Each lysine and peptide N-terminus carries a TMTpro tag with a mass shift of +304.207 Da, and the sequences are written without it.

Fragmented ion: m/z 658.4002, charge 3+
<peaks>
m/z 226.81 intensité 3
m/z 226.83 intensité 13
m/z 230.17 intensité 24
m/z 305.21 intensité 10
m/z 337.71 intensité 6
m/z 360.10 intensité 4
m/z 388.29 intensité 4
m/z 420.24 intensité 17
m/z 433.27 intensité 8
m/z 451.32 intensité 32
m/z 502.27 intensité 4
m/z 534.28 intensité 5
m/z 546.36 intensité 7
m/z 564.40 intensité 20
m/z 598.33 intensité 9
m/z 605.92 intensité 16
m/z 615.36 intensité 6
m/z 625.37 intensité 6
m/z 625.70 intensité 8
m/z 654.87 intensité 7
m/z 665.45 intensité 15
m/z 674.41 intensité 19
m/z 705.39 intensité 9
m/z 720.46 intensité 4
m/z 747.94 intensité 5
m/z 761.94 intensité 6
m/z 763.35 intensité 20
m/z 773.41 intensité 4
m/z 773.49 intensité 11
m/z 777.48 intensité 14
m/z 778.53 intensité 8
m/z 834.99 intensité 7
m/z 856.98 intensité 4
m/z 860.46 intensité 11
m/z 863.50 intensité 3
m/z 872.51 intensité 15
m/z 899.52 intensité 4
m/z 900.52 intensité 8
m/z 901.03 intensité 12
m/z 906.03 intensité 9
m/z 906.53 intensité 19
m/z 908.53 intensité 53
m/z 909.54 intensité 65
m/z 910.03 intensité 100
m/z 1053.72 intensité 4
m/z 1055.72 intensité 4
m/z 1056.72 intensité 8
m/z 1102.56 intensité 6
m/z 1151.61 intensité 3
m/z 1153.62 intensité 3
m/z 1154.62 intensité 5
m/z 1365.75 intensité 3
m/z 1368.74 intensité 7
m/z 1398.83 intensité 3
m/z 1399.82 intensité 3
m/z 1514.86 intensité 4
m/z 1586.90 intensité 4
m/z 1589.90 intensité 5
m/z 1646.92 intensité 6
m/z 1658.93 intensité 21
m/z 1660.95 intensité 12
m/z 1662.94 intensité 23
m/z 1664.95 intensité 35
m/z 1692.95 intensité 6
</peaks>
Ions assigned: y1 +K 451.32, y2 +I 564.40, y3 +T 665.45, y4 +L 778.53, y5++ +K 605.92, y8++ +GGD 720.46, y9++ +N 777.48, b1 +D 420.24, b2 +N 534.28, b5 +GGD 763.35, b6++ +K 598.33, b7++ +L 654.87, b8++ +T 705.39, b9++ +I 761.94, cleaved tag 305.21
Rank 1: DNGGDKLTIK (99%)
Monoisotopic mass: 1972.1775 Da
Bonds covered: 7 of 9
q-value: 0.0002
Observed mass: 1972.179 Da
Order taken from the database: G3-D5
Probable second peptide in the scan: QLQVVNQSSALAQQR (3+, m/z 658.71): y4 502.27, b2 546.36, y5 615.36, b3 674.41, y8 860.46, y10 1102.56

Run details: Proteins were digested with trypsin. Instrument for these spectra: Orbitrap Fusion Lumos.